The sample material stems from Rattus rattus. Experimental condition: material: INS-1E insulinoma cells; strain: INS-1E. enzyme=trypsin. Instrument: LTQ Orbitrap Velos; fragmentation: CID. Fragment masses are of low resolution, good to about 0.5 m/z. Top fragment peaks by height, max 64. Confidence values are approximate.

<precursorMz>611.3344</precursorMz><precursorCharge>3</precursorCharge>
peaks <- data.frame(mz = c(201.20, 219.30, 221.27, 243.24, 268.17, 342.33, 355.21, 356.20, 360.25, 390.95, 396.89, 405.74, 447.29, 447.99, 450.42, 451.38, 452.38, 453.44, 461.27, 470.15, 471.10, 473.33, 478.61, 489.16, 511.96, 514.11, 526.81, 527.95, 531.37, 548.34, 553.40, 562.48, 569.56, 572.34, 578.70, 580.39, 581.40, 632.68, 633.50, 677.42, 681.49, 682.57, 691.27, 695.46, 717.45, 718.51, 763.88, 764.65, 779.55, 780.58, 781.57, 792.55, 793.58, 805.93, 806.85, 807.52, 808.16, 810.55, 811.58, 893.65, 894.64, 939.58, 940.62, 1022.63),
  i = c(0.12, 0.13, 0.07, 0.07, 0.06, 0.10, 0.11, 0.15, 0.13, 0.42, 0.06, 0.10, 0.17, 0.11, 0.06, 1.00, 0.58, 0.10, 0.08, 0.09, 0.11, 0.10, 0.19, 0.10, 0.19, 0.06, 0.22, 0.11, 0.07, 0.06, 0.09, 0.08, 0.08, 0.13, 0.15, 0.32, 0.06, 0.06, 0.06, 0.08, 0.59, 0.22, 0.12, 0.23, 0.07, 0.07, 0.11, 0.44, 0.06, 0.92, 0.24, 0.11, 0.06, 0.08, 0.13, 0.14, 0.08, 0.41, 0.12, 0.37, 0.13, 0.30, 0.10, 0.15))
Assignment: (+304.21)-FTQVLEDDEK(+304.21), confident
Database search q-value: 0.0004; Stretches of unproven order: F1-T2
Marked peaks:
* 390.95 = b4(2+)
* 447.29 = b5(2+)
* 451.38 = y1
* 511.96 = b6(2+)
* 526.81 = y6(2+)
* 553.40 = b2
* 562.48 = y2-H2O
* 569.56 = b7(2+)
* 580.39 = y2
* 581.40 = y2+i
* 677.42 = y3-H2O
* 681.49 = b3
* 682.57 = b3+i
* 691.27 = y9(2+) or b9(2+)
* 695.46 = y3
* 780.58 = b4
* 781.57 = b4+i
* 810.55 = y4
* 811.58 = y4+i
* 893.65 = b5
* 894.64 = b5+i
* 939.58 = y5
* 940.62 = y5+i
* 1022.63 = b6